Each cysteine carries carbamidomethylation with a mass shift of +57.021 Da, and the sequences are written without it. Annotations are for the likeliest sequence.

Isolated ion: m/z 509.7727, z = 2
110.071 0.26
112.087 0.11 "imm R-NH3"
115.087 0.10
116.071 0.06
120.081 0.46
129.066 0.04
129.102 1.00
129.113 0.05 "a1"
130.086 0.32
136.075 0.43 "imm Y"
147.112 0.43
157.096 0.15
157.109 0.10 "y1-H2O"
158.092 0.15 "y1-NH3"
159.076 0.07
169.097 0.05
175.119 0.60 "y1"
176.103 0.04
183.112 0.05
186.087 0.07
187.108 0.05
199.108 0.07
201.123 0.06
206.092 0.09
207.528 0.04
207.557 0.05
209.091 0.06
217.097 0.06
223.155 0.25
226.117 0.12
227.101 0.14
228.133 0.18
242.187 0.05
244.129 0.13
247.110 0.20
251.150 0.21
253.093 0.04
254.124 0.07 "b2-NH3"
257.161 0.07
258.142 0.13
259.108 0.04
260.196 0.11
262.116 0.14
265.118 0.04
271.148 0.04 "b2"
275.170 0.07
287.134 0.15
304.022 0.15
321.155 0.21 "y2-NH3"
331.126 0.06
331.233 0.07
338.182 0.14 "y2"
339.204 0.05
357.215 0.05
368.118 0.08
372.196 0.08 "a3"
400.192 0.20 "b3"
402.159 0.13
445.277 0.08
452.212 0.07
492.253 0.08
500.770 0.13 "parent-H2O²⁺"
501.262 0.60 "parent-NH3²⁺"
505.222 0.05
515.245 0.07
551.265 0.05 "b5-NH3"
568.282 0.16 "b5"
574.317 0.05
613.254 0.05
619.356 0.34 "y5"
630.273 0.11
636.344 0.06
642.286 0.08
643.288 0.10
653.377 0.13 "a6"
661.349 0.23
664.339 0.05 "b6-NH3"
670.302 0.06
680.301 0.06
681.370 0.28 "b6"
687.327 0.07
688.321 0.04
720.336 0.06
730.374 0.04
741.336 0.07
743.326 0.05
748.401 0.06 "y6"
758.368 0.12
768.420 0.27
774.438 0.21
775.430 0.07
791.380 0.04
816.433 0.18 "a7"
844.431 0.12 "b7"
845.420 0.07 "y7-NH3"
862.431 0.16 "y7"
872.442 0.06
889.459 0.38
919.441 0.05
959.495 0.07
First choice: RNEPALYR, fairly high, 90%
PTMs: none | Formula: C44H71N15O13 | Theoretical neutral mass: 1017.5356 Da | Share of listed intensity explained: 33% | Cleavages seen: 6 of 7 | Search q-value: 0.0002 | Neutral mass: 1017.531 Da

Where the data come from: Protein digestion was performed with trypsin. Instrument: Q Exactive (fragmentation by HCD).